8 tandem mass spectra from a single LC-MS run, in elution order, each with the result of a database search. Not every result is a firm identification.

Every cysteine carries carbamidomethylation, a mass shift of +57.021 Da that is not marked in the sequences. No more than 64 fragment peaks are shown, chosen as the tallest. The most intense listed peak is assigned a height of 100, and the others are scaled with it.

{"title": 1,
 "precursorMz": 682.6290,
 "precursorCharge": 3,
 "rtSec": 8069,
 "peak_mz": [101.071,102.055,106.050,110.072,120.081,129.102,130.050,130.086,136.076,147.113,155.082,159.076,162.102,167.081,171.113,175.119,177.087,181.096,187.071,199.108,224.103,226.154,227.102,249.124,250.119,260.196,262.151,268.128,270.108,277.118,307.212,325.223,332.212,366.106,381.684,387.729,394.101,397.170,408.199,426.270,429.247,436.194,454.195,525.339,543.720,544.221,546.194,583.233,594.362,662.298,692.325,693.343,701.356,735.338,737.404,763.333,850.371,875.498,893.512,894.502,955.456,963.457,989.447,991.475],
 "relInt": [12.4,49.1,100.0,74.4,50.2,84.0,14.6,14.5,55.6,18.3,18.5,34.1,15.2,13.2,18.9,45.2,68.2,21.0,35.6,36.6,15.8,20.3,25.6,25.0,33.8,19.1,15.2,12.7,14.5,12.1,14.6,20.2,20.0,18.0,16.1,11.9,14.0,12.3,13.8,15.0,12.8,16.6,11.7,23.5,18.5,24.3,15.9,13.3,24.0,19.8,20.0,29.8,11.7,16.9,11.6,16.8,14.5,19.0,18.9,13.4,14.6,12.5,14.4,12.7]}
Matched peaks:
immonium E 102.055
y1+ 106.050
y2-H2O+ 159.076
y2+ 177.087
b2+ 226.154
b3-H2O+ 307.212
b3+ 325.223
S(ph)PT internal 366.106
b4+ 426.270
b5+ 525.339
b6-H3PO4+ 594.362
b6+ 692.325
b9-H3PO4+ 893.512
b9+ 991.475
Putative IDs:
- KPVTVS(ph)PTTPTS(ph)PTEGEAS | about even
- KPVTVS(ph)PTTPT(ph)SPTEGEAS | less likely
- KPVTVS(ph)PTTPTSPT(ph)EGEAS | less likely
The site of the modification is ambiguous.
Observed mass: 2044.865 Da

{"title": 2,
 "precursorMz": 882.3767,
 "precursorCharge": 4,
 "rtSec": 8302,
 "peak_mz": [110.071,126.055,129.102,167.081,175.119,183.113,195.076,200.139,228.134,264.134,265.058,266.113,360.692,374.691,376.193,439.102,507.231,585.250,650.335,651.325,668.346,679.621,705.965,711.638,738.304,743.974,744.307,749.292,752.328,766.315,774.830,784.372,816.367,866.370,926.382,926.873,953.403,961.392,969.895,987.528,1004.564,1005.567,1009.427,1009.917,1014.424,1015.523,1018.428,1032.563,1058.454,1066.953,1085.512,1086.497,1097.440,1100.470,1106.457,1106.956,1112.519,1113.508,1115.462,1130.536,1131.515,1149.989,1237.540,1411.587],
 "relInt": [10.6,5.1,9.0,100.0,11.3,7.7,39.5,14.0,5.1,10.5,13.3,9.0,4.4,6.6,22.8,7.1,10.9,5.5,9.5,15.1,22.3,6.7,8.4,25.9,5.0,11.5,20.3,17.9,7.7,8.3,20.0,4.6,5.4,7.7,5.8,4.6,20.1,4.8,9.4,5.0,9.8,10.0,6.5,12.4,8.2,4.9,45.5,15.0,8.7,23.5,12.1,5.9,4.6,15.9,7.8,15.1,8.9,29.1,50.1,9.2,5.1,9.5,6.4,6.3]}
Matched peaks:
immonium H 110.071
y1+ 175.119
a2+ 200.139
b2+ 228.134
S(ph)P internal 265.058
y3+ 376.193
b9-H2O++ 507.231
PPSSTD internal 585.250
b6-H3PO4+ 668.346
b19+++ 705.965
y19+++ 711.638
b6-NH3+ 749.292
y6+ 752.328
b6+ 766.315
y13++ 774.830
y7+ 866.370
y16++ 926.382
y8+ 953.403
y17-NH3++ 961.392
y17++ 969.895
y18-H2O++ 1009.427
y18-NH3++ 1009.917
b9-NH3+ 1014.424
y18++ 1018.428
b10-H3PO4+ 1032.563
b19++ 1058.454
y19++ 1066.953
y9+ 1100.470
b10-H2O+ 1112.519
b10-NH3+ 1113.508
b10+ 1130.536
y21-H3PO4++ 1149.989
y10+ 1237.540
y12+ 1411.587
Putative IDs:
- QVQSRS(ph)PPAVPS(ph)PPSSTDHSSHFSNFNDNSR | more likely than not
- QVQS(ph)RSPPAVPS(ph)PPSSTDHSSHFSNFNDNSR | less likely
The site of the modification is ambiguous.
Species: Homo sapiens; Observed mass: 3525.478 Da

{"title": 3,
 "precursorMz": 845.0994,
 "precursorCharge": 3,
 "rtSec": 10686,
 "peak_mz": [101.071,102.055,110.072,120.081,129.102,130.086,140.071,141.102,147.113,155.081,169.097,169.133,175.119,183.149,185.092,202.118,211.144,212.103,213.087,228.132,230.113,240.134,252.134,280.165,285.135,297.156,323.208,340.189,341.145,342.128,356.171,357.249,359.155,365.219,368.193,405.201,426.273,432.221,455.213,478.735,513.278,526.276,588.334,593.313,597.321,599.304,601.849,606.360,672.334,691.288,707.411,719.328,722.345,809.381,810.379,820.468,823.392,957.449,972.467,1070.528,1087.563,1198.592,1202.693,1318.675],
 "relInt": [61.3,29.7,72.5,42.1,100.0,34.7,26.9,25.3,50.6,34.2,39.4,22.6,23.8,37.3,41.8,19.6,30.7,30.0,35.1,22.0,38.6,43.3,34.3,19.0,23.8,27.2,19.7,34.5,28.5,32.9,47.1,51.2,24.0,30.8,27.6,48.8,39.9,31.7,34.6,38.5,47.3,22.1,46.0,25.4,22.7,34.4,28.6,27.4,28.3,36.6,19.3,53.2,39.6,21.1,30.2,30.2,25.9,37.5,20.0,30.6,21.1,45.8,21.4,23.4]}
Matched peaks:
a1+ 101.071
immonium E 102.055
immonium H 110.072
immonium F 120.081
y1-H2O+ 129.102
y1-NH3+ 130.086
PA-CO internal 141.102
y1+ 147.113
PA internal 169.097
PL-CO internal 183.149
a2+ 202.118
PL internal 211.144
b2-H2O+ 212.103
b2-NH3+ 213.087
b2+ 230.113
PAA internal 240.134
HF internal 285.135
QPA internal 297.156
b3-H2O+ 341.145
b3-NH3+ 342.128
FAH internal 356.171
y3+ 357.249
b3+ 359.155
QPAA internal 368.193
b7-H2O++ 405.201
y4-H3PO4+ 426.273
b4-NH3+ 455.213
b8-H2O++ 478.735
HFIQ internal 526.276
b10-H2O++ 599.304
b6-H2O+ 672.334
y6+ 722.345
b7-NH3+ 810.379
y7+ 823.392
b8-NH3+ 957.449
b9-NH3+ 1070.528
b9+ 1087.563
b10-NH3+ 1198.592
y12+ 1318.675
Putative IDs:
- QTELFAHFIQPAAQKTPTS(ph)PLK | highly likely
Precursor mass error: -0.6 ppm; Species: Homo sapiens; Observed mass: 2532.276 Da; Stretches of unproven order: Q1-T2, L4-I9, P11-K15, P17-S19, P20-L21

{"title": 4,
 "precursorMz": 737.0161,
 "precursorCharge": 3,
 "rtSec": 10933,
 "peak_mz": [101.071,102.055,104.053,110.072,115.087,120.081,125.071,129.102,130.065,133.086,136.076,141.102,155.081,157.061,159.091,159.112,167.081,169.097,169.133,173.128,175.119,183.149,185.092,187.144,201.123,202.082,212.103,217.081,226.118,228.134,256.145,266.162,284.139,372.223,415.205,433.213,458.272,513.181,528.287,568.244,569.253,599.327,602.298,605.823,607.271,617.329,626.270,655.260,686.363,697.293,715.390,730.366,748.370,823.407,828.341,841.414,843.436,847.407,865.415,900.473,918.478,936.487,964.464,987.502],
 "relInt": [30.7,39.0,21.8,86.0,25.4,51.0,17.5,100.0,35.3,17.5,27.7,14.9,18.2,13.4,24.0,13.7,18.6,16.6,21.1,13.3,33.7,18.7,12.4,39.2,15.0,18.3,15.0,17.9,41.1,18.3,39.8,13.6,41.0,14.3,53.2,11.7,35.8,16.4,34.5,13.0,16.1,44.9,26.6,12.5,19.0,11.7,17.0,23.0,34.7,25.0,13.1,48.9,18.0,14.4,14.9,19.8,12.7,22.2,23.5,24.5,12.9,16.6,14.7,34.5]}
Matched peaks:
immonium M 104.053
immonium H 110.072
b2-NH3++ 125.071
immonium W 159.091
y1+ 175.119
b4-NH3++ 212.103
b2+ 266.162
y4-H3PO4+ 415.205
y4+ 513.181
y5-H3PO4+ 528.287
y6-H3PO4+ 599.327
y5+ 626.270
y6+ 697.293
y7-H3PO4+ 730.366
b8-H2O+ 823.407
y7+ 828.341
b8+ 841.414
y9-H3PO4+ 900.473
y10-H3PO4+ 987.502
Putative IDs:
- HKSSLNSSPWSGLMALGNS(ph)R | almost certain
Precursor mass error: +5.3 ppm; Species: Homo sapiens; Observed mass: 2208.026 Da; Stretches of unproven order: H1-K2, S3-S8, P9-L13, G17-S19

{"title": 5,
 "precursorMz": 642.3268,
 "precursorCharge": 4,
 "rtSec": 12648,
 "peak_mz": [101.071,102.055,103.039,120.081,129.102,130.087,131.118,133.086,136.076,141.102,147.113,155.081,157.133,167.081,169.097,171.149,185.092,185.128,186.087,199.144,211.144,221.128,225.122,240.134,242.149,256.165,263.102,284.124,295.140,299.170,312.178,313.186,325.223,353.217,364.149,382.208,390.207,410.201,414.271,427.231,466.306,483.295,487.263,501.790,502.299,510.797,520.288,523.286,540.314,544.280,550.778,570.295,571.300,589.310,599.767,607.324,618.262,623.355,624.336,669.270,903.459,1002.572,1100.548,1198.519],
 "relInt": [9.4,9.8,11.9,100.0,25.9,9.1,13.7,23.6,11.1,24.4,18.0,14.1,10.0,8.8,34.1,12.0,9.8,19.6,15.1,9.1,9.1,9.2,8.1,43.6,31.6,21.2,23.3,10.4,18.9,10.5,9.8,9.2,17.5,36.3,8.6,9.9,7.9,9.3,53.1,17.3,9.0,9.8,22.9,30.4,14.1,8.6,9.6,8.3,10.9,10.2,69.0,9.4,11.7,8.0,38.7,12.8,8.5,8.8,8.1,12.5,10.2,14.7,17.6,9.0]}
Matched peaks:
immonium Q 101.071
immonium F 120.081
y1-H2O+ 129.102
y1-NH3+ 130.087
PA-CO internal 141.102
y1+ 147.113
PG internal 155.081
AL-CO internal 157.133
PA internal 169.097
AL internal 185.128
AN internal 186.087
LP internal 211.144
b2-NH3+ 225.122
PAA internal 240.134
b2+ 242.149
AAL internal 256.165
FD internal 263.102
DPA internal 284.124
ANL internal 299.170
b3+ 313.186
PAAL internal 353.217
TFD internal 364.149
b4-NH3+ 410.201
y4+ 414.271
b4+ 427.231
y5-H3PO4+ 483.295
b5-NH3+ 523.286
b5+ 540.314
y11-H3PO4++ 550.778
y11++ 599.767
y12-H3PO4++ 607.324
PGAS(ph)PK internal 618.262
b6-H2O+ 623.355
b6-NH3+ 624.336
b8+ 903.459
y11-H3PO4+ 1100.548
y11+ 1198.519
Putative IDs:
- LQANLTFDPAALLPGAS(ph)PKS(ph)PGLK | highly likely
Precursor mass error: +5.3 ppm; Species: Homo sapiens; Observed mass: 2565.278 Da; Stretches of unproven order: L1-Q2, T6-D8, P9-L13, P14-S20, P21-L23

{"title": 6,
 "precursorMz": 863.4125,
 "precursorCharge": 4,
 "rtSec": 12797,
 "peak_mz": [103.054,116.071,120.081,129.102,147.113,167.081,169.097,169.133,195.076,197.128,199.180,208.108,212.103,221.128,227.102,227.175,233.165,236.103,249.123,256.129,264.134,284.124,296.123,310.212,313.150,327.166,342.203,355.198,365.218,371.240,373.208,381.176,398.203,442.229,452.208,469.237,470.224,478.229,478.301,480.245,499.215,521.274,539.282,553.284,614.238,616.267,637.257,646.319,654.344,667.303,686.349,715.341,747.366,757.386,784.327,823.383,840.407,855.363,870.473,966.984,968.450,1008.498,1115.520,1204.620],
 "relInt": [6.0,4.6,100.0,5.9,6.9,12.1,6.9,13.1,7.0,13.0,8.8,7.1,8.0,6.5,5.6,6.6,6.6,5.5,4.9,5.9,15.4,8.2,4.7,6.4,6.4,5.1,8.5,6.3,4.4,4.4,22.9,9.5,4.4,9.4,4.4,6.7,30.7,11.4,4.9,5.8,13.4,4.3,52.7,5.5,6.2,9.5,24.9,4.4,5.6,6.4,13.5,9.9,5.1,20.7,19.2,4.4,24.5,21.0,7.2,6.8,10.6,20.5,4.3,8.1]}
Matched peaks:
immonium F 120.081
y1-H2O+ 129.102
y1+ 147.113
PA internal 169.097
PV-CO internal 169.133
PV internal 197.128
a2+ 199.180
PN internal 212.103
TF-CO internal 221.128
EP internal 227.102
b2+ 227.175
TF internal 249.123
GEP internal 284.124
PVL internal 310.212
PNT internal 313.150
b3+ 342.203
y3-H2O+ 355.198
PAPV internal 365.218
y3+ 373.208
PPAD internal 381.176
y4-H3PO4+ 442.229
PADVS internal 470.224
PPPAD internal 478.229
PAPVL internal 478.301
PPADV internal 480.245
PNTGE internal 499.215
y5-H3PO4+ 539.282
y5+ 637.257
b6+ 654.344
y6-H3PO4+ 686.349
y7-H3PO4+ 757.386
y6+ 784.327
b8-NH3+ 823.383
b8+ 840.407
y7+ 855.363
y8-H3PO4+ 870.473
y8+ 968.450
b10+ 1008.498
y9+ 1115.520
b12+ 1204.620
Putative IDs:
- ILDPNTGEPAPVLSS(ph)PPPADVSTFLAFPS(ph)PEK | about even
- ILDPNTGEPAPVLSSPPPADVS(ph)TFLAFPS(ph)PEK | less likely
- ILDPNTGEPAPVLS(ph)SPPPADVSTFLAFPS(ph)PEK | less likely
- ILDPNTGEPAPVLSSPPPADVST(ph)FLAFPS(ph)PEK | less likely
The site of the modification is ambiguous.
Species: Homo sapiens; Observed mass: 3449.621 Da

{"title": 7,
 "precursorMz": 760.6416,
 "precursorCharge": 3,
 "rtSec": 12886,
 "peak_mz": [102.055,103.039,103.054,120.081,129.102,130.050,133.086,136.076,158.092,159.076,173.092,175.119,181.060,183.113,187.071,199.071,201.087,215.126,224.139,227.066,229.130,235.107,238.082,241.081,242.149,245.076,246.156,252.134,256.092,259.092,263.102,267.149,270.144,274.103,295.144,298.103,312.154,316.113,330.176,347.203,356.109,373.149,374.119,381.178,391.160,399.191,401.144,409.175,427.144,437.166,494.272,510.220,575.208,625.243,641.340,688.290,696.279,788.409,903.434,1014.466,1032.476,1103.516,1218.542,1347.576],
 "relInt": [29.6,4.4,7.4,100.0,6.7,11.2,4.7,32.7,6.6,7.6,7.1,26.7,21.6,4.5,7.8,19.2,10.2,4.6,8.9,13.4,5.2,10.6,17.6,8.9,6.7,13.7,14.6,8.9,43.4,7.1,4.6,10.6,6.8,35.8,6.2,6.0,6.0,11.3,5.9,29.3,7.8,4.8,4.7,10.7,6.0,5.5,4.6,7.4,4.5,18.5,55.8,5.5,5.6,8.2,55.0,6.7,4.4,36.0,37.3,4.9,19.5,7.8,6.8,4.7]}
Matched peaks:
a1+ 102.055
immonium F 120.081
b1+ 130.050
immonium Y 136.076
y1-NH3+ 158.092
DA-CO internal 159.076
TA internal 173.092
y1+ 175.119
DA internal 187.071
b2-H2O+ 199.071
AE internal 201.087
ED-H2O internal 227.066
y2-NH3+ 229.130
DF-CO internal 235.107
EE-H2O internal 241.081
ED internal 245.076
y2+ 246.156
b3-H2O+ 256.092
EE internal 259.092
DF internal 263.102
FF-CO internal 267.149
b3+ 274.103
FF internal 295.144
EDA-H2O internal 298.103
EDA internal 316.113
y3-NH3+ 330.176
y3+ 347.203
EED-H2O internal 356.109
EED internal 374.119
a4+ 409.175
b4+ 437.166
y4+ 494.272
y5+ 641.340
y6+ 788.409
y7+ 903.434
y8-H2O+ 1014.466
y8+ 1032.476
y9+ 1103.516
y10+ 1218.542
y11+ 1347.576
Putative IDs:
- (ac)-SSGYSS(ph)LEEDAEDFFFTAR | more likely than not
- (ac)-SSGYS(ph)SLEEDAEDFFFTAR | less likely
The site of the modification is ambiguous.
Species: Homo sapiens; Observed mass: 2278.903 Da

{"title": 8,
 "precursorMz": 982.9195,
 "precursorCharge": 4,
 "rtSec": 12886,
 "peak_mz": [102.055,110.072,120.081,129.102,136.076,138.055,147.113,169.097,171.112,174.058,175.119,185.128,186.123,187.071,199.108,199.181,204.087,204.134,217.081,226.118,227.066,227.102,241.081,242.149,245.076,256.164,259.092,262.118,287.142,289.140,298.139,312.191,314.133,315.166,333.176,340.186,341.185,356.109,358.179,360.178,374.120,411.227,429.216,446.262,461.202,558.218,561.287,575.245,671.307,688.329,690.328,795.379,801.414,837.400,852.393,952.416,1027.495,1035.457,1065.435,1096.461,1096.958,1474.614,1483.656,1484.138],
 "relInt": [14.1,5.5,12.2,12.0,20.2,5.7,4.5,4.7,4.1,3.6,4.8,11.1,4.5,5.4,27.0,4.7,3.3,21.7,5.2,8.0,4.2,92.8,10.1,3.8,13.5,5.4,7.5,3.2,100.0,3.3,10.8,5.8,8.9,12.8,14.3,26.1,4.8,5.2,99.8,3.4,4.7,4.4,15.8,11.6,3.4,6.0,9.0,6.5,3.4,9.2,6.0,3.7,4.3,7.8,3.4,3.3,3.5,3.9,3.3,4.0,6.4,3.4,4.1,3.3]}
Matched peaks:
immonium E 102.055
immonium H 110.072
immonium F 120.081
y1-H2O+ 129.102
y1+ 147.113
AP internal 169.097
PT-CO internal 171.112
b1+ 174.058
IA internal 185.128
y2-H2O+ 186.123
EG internal 187.071
PT internal 199.108
y2+ 204.134
TD internal 217.081
ED-H2O internal 227.066
PE internal 227.102
LQ internal 242.149
ED internal 245.076
IAA internal 256.164
FN internal 262.118
b2+ 287.142
APE internal 298.139
IPT internal 312.191
PTD internal 314.133
y3-H2O+ 315.166
y3+ 333.176
PEI internal 340.186
b3+ 358.179
b4+ 429.216
y4+ 446.262
PTDF internal 461.202
y9-H2O++ 558.218
y5+ 561.287
PTDFN internal 575.245
PTDFNL internal 688.329
y6+ 690.328
y7+ 837.400
y8+ 952.416
y9-H3PO4+ 1035.457
Putative IDs:
- (ac)-MIAAPEIPTDFNLLQESETHFS(ph)SDT(ph)DFEDIEGK | less likely
- (ac)-MIAAPEIPTDFNLLQES(ph)ETHFS(ph)SDTDFEDIEGK | less likely
- (ac)-MIAAPEIPTDFNLLQESETHFSS(ph)DT(ph)DFEDIEGK | less likely
- (ac)-MIAAPEIPTDFNLLQESETHFS(ph)S(ph)DTDFEDIEGK | less likely
The site of the modification is ambiguous.
Observed mass: 3927.649 Da

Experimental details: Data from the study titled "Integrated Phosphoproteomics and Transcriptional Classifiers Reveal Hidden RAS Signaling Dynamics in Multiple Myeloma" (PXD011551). Species: Homo sapiens. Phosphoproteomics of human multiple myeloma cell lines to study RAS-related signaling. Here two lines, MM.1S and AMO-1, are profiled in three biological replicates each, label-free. Cells lysed in guanidine HCl, trypsin digested, desalted on C18, phosphopeptides enriched by Fe3+-IMAC; nanoLC 3.5 h gradient on C18, Q Exactive Plus, data-dependent HCD, label-free. Experimental condition: health: multiple myeloma; strain: AMO-1; extract: phosphopeptide enrichment (Fe3+-IMAC). Protein digestion was performed with trypsin. The spectra come from Q Exactive Plus, and fragmentation was by HCD.